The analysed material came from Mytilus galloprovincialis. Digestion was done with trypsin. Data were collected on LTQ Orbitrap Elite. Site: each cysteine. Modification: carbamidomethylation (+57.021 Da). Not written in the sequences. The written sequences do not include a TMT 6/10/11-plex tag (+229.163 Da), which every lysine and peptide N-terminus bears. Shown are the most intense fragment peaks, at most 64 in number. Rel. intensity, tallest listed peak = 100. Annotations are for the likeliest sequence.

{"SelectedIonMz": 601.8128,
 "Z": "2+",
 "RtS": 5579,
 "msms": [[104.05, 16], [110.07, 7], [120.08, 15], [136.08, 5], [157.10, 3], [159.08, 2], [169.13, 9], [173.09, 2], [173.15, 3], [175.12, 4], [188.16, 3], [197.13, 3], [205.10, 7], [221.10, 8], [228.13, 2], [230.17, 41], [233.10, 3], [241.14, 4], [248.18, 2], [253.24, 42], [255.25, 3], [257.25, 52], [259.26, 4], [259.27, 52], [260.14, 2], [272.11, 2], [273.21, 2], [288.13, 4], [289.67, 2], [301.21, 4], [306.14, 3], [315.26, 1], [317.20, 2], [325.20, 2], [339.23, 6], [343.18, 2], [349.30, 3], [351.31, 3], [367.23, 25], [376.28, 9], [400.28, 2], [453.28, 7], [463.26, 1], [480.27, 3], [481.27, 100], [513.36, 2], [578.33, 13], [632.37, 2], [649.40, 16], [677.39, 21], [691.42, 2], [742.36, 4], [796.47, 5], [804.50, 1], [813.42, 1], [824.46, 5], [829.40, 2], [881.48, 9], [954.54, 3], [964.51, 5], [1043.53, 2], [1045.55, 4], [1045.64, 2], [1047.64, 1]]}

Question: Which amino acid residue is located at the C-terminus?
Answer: A = alanine.

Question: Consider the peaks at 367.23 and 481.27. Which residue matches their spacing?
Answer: Gap of 114.04 observed, consistent with residue mass 114.04 for asparagine (N).

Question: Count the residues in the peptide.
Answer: 9 residues long.

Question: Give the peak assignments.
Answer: 221.10 = y2, 367.23 = b1, 481.27 = b2, 578.33 = b3, 677.39 = b4, 824.46 = b5, 881.48 = b6, 463.26 = b2-H2O, 964.51 = b7-H2O, 339.23 = a1, 453.28 = a2, 649.40 = a4, 796.47 = a5, 159.08 = GT internal, 169.13 = PV-CO internal, 197.13 = PV internal, 205.10 = TM-CO internal, 233.10 = TM internal, 288.13 = FGT-H2O internal, 306.14 = FGT internal, 104.05 = M immonium, 110.07 = H immonium, 120.08 = F immonium, 230.17 = whole tag

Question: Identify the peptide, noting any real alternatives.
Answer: HNPVFGTMA
Est. probability: 0.99

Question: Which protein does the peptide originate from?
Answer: Actin-related protein 3 (MGAL_10B075823, A0A8B6HDJ4), residues 417 to 425 (other genes whose proteins hold it: 1).

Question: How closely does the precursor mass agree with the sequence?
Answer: The error is -0.5 ppm relative to the theoretical m/z of 601.8131.